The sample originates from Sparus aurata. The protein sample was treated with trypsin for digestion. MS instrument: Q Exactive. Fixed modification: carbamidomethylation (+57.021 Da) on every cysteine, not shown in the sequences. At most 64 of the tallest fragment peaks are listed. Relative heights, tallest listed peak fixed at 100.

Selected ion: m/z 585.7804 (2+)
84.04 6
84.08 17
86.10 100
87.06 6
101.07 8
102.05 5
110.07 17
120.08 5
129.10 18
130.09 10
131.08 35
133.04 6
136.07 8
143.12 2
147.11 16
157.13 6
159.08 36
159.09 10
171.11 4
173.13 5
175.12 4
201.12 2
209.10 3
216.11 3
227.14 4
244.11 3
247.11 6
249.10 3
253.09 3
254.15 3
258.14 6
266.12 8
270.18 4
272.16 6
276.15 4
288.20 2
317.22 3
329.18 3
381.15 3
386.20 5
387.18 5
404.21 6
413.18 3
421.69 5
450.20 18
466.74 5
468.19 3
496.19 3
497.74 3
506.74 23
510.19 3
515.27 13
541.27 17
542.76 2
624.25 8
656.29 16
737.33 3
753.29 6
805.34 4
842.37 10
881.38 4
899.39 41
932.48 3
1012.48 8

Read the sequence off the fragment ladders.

A neutral mass of 1169.546 Da follows from the precursor at m/z 585.7804 with charge 2+.

y series, reading in from the C-terminus, initial value water plus a proton (19.018):
y1 147.11: +128.09 = K
y2 276.15: +129.04 = E
y3 404.21: +128.06 = Q
y4 541.27: +137.06 = H
y5 656.29: +115.02 = D
y6 842.37: +186.08 = W
y7 899.39: +57.02 = G
y8 1012.48: +113.09 = L/I
Gap between the last y ion and the whole peptide (MH+): 158.07 = possibly A + S, or G + T (order not shown)

From a start of one proton (1.007), the b ions read from the N-terminal end:
b2 159.08: +158.07 = possibly A + S, or G + T (order not shown)
b3 272.16: +113.08 = L/I
b4 329.18: +57.02 = G

Sequence with mass gaps: {158.07}LGWDHQEK. Mass does not tell L from I, so L stands for either.

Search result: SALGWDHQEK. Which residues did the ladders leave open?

- SA: calculated 158.069, observed 158.07
The peptide's calculated mass is 1169.547 Da.

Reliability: very strong, 99%
Peak identities: imm(E-H2O) = 84.04, imm(K-NH3) = 84.08, imm(L/I) = 86.10, imm(Q) = 101.07, imm(E) = 102.05, imm(H) = 110.07, y1-H2O = 129.10, y1-NH3 = 130.09, a2 = 131.08, internal-LG-CO = 143.12, y1 = 147.11, b2 = 159.08, imm(W) = 159.09, internal-LG = 171.11, internal-GW-CO = 216.11, internal-GW = 244.11, internal-DH = 253.09, b3-H2O = 254.15, y2-H2O = 258.14, internal-HQ = 266.12, b3 = 272.16, y2 = 276.15, b4 = 329.18, internal-DHQ = 381.15, y3-H2O = 386.20, y3-NH3 = 387.18, y3 = 404.21, y6-NH3²⁺ = 413.18, y6²⁺ = 421.69, y7²⁺ = 450.20, internal-GWDH = 496.19, y8-H2O²⁺ = 497.74, y8²⁺ = 506.74, internal-DHQE = 510.19, y4 = 541.27, y5 = 656.29, y6 = 842.37, y7-H2O = 881.38, y7 = 899.39, y8 = 1012.48